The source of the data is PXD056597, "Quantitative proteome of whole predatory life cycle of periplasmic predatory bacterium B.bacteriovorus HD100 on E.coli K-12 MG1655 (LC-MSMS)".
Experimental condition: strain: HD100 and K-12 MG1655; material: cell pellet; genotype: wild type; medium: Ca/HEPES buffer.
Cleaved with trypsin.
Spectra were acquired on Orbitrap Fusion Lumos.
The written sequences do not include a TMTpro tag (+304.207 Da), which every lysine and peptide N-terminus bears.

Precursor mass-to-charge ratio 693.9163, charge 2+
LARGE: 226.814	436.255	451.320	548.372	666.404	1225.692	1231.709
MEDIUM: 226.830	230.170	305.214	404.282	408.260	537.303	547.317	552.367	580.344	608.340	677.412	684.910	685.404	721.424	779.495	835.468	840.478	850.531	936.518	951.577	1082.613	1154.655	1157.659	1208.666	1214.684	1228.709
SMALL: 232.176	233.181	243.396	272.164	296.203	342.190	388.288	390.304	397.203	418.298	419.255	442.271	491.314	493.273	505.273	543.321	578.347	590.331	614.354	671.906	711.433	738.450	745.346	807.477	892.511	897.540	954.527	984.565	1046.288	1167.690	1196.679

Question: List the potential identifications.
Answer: MTALNTK (prob. 99%)

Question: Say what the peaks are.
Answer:
y1: 451.32
y2: 552.37
y3: 666.40
y4: 779.50
y5: 850.53
y6: 951.58
b1: 436.26
b2: 537.30
b3: 608.34
b4: 721.42
b5: 835.47
b6: 936.52
b3-H2O: 590.33
a1: 408.26
a3: 580.34
a5: 807.48
precursor-H2O^2: 684.91
precursor-NH3^2: 685.40
cleaved tag: 305.21
Further peaks fit a co-eluting peptide: VSSVYPK (2+, m/z 694.43): b2 491.31, y2 548.37, b3 578.35, b4 677.41, y3 711.43, b5 840.48, y5 897.54, y6 984.57